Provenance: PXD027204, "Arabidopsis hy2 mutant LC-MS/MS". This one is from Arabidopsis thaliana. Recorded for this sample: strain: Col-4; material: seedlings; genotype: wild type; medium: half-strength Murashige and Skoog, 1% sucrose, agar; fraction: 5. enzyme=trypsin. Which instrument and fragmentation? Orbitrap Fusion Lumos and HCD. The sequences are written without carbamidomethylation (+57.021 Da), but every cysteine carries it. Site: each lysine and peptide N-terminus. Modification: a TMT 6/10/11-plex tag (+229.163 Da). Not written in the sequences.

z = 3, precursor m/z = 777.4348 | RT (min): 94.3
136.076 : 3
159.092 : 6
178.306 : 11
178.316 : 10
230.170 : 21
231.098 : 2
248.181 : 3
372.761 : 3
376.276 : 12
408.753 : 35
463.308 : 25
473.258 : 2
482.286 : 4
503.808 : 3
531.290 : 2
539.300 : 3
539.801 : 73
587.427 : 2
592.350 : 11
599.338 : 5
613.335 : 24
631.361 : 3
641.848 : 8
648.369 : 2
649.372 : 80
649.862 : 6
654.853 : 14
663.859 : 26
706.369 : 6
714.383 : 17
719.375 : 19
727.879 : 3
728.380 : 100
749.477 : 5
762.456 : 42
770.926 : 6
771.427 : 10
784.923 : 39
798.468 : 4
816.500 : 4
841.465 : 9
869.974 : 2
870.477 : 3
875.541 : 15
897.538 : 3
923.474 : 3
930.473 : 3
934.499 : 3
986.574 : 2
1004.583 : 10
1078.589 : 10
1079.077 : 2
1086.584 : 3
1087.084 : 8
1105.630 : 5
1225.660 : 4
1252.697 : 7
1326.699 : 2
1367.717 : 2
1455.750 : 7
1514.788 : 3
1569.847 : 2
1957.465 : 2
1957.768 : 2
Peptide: KNDFDFTELLGESK
Certainty: 99%
Chemical formula: C97[13C]12H171N20[15N]3O32
Matched intensity: 82%
Cleavages seen: 12 of 13
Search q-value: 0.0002
Residues whose order the peaks leave open: N2-D3
Peak assignments:
728.380 b8^2+
649.372 y4
539.801 b5^2+
762.456 y5
784.923 b9^2+
408.753 b3^2+
663.859 b7^2+
463.308 y2
613.335 b6^2+
230.170 whole tag
719.375 b8-H2O^2+
875.541 y6
654.853 b7-H2O^2+
376.276 y1
592.350 y3
1078.589 b5
771.427 precursor-H2O^3+
1004.583 y7
841.465 b10^2+
1252.697 y9
1455.750 b8
1105.630 y8
816.500 b3
482.286 b4^2+
1225.660 b6
870.477 b11^2+ isotope
1514.788 y11
934.499 b12^2+
631.361 y4-H2O
869.974 b11^2+
986.574 y7-H2O
231.098 TE internal
1326.699 b7
1367.717 y10
587.427 b1
531.290 b5-NH3^2+